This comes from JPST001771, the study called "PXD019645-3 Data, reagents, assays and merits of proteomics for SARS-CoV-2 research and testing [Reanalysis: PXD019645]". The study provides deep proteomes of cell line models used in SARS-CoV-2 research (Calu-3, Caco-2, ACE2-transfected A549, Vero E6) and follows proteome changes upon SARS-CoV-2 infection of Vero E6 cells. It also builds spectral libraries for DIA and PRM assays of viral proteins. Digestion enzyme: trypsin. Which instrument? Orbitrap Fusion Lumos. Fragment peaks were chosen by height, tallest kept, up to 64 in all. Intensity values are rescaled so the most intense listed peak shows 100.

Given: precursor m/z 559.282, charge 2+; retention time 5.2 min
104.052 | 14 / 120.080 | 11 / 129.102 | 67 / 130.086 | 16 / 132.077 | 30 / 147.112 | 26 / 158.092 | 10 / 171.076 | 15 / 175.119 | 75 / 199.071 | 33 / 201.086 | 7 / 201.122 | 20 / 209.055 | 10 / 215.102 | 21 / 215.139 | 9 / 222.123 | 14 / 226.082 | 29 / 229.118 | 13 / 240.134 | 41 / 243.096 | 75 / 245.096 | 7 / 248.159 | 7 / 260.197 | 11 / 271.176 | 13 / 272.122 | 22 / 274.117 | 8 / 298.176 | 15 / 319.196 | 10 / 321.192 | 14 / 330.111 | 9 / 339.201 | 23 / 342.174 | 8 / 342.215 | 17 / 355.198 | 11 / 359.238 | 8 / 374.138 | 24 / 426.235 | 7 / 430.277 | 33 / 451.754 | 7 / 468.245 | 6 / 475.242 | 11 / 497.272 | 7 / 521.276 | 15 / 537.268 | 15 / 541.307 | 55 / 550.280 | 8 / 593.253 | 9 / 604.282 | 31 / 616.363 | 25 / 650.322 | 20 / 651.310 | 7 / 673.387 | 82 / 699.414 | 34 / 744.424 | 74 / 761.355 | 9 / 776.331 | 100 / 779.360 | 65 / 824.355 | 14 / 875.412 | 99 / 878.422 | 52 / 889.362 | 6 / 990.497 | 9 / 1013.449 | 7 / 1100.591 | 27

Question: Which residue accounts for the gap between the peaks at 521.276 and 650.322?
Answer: That is a gap of 129.046, so it matches glutamate (E) (residue mass 129.043).

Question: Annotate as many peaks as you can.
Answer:
147.112	y1
260.197	y2
521.276	y4
650.322	y5
779.360	y6
878.422	y7
240.134	b2
339.201	b3
468.245	b4
129.102	y1-H2O
130.086	y1-NH3
761.355	y6-H2O
222.123	b2-H2O
321.192	b3-H2O
550.280	precursor-H2O++

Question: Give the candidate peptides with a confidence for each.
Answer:
#1 [Gln->pyro-Glu]-QKVEEC[Carbamidomethyl]TLK: 99%

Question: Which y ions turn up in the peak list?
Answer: y1, y2, y4, y5, y6 and y7.

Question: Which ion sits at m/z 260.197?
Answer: m/z 260.197 = y2; the last 2 residues (LK), charge 1+.